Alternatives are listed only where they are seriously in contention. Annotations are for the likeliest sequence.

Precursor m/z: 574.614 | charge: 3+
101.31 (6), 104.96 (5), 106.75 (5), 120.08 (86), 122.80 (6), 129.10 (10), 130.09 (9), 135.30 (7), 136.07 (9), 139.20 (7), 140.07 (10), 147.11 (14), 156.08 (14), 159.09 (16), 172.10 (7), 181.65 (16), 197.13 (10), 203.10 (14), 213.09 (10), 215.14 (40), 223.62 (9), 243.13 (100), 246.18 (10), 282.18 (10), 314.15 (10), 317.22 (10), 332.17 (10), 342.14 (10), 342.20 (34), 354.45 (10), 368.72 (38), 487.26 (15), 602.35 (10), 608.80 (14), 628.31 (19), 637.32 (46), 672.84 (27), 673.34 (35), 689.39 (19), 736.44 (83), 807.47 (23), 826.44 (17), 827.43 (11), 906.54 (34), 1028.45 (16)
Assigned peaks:
y1: 147.11
y2: 246.18
y3: 317.22
y6: 602.35
y7: 689.39
y8: 826.44
y9++: 487.26
y11++: 608.80
y12++: 637.32
y13++: 672.84
y1-H2O: 129.10
y1-NH3: 130.09
y12-H2O++: 628.31
b2-H2O: 213.09
a2: 203.10
immonium F: 120.08
immonium W: 159.09
y13++ 13C: 673.34
Shortlist:
1) ETFAGGWFHSGDIAVK, probability 0.99
Modified residues: none; Formula: C80H112N20O23; Monoisotopic mass: 1720.8209 Da; Intensity explained: 41%; Bonds covered: 10 of 15; Measured neutral mass: 1720.820 Da; Residues the ladder does not order: E1-F3, G6-W7, G11-I13

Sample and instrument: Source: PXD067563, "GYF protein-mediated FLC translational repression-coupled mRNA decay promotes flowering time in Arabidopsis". The sample was prepared from Arabidopsis thaliana. Sample conditions: material: seedlings; time: 1 week old; genotype: gyf-1 complemented with pGYF1-GYF1-GFP; treatment: GFP-Trap pull-down; extract: GFP-Trap immunoprecipitate, on-bead digest. Proteins were subjected to digestion with trypsin. Fragmentation: HCD; instrument: Orbitrap Eclipse.